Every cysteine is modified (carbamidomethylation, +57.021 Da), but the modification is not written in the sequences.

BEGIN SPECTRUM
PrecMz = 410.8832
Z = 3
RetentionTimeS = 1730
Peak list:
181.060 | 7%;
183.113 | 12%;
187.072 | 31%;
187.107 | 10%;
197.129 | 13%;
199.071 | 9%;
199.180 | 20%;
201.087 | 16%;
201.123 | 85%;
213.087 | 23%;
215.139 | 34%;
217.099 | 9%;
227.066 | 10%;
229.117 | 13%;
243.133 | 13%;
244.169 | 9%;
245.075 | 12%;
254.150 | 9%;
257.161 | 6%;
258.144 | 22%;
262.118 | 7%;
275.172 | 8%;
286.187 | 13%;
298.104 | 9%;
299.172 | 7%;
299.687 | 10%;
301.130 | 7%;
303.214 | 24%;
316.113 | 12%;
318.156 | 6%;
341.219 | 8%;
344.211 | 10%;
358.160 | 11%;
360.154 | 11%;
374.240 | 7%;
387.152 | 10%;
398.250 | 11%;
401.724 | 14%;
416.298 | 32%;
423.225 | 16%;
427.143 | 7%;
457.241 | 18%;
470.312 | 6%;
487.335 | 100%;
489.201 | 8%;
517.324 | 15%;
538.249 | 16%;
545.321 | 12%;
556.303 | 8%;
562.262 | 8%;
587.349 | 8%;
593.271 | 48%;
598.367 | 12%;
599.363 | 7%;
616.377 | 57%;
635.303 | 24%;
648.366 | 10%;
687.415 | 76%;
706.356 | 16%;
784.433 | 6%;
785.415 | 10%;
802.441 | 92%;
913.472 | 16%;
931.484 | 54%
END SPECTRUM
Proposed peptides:
1. ADLEDAEALKR [99%]
PTMs: none
Molecular formula: C51H87N15O20
Calculated monoisotopic mass: 1229.6252 Da
Share of listed intensity explained: 66%
Cleavages seen: 8 of 10
Species: Leishmania mexicana
Precursor neutral mass: 1229.628 Da
Order not shown by the fragments: A1-D2, K10-R11
Annotation:
m/z 487.34: y4
m/z 802.44: y7
m/z 201.12: internal DL-CO
m/z 687.42: y6
m/z 616.38: y5
m/z 931.48: y8
m/z 215.14: internal LE-CO
m/z 416.30: y3
m/z 187.07: b2
m/z 303.21: y2
m/z 457.24: y8-H2O^2
m/z 201.09: internal AE
m/z 913.47: y8-H2O
m/z 401.72: y7^2
m/z 243.13: internal LE
m/z 286.19: y2-NH3
m/z 229.12: internal DL
m/z 598.37: y5-H2O
m/z 316.11: internal EDA
m/z 245.08: internal ED
m/z 358.16: internal DLE
m/z 387.15: internal DAEA
m/z 299.69: y5-H2O^2
m/z 344.21: y6^2
m/z 227.07: internal ED-H2O
m/z 785.42: y7-NH3
m/z 244.17: y4^2
m/z 298.10: internal EDA-H2O
m/z 470.31: y4-NH3
m/z 784.43: y7-H2O

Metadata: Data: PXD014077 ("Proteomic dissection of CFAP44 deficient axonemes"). Material from Leishmania mexicana MHOM/GT/2001/U1103 was analysed. Sample conditions: strain: MHOM/GT/2001/U1103 Cas9 T7; material: flagellar skeletons (axonemes) of promastigotes; genotype: parental (Cas9 T7); extract: detergent- and salt-insoluble flagellar skeleton fraction. Proteins were proteolysed with trypsin. Acquired on Q Exactive with HCD.